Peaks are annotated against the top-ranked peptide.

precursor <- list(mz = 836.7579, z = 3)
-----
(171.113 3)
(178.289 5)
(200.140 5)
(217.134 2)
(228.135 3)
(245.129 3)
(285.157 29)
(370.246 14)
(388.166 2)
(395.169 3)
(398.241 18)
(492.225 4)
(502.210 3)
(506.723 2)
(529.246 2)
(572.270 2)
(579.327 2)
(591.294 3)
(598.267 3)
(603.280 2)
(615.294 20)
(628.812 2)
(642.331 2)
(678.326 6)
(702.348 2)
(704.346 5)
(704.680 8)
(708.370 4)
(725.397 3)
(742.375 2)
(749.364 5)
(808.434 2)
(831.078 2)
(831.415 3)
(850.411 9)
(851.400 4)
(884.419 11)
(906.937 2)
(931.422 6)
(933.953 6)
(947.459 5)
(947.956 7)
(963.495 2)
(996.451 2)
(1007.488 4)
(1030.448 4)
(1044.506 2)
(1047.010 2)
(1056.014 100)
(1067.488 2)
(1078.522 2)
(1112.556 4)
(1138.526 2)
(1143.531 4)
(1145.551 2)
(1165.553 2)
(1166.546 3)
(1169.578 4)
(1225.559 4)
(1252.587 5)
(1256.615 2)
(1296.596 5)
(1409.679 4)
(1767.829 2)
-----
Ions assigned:
* 171.11 = b2
* 217.13 = int(PF-CO)
* 245.13 = int(PF)
* 285.16 = b3
* 370.25 = a4
* 398.24 = b4
* 603.28 = int(PFVGSD)
* 831.08 = precursor-NH3+++
* 831.42 = precursor-NH3+++ isotope
* 884.42 = y17++
* 933.95 = y18++
* 996.45 = y8
* 1007.49 = y19++
* 1047.01 = y20-H2O++
* 1056.01 = y20++
* 1067.49 = y9
* 1112.56 = y21++
* 1138.53 = y10
* 1169.58 = y22++
* 1225.56 = y11
* 1296.60 = y12
* 1409.68 = y13
* 1767.83 = y17
Ranking:
1. VANLPFVGSDVLASAAC(cam)MDKDVTK [99%]
Formula: C108H178N28O36S2
Calculated mass: 2507.2400 Da
Mass error: +4.7 ppm
Protein match: D-alanine--D-alanine ligase A (ddlA, P0A6J9)
Taxon: Escherichia coli
Precursor neutral mass: 2507.252 Da
Looks chimeric with: NLC(cam)NIPC(cam)SALLSSDITASVNC(cam)AK, 3+, precursor 836.74. Ions: b2 228.14, b3 388.17, y4 492.23, b4 502.21, y5 591.29, b5 615.29, y6 678.33, y7 749.36, y8 850.41, y9 963.50, b9 1030.45, y10 1078.52, b10 1143.53, y11 1165.55, y12 1252.59, b11 1256.62

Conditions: The sample was prepared from Escherichia coli. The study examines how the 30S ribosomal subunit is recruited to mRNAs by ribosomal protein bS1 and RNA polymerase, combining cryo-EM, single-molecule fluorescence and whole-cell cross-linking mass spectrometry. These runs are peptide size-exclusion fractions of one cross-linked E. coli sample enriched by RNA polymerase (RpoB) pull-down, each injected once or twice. The sample: fraction: peptide SEC fraction 7. Cleavage enzyme: trypsin. Data were collected with HCD fragmentation on Orbitrap Fusion Lumos.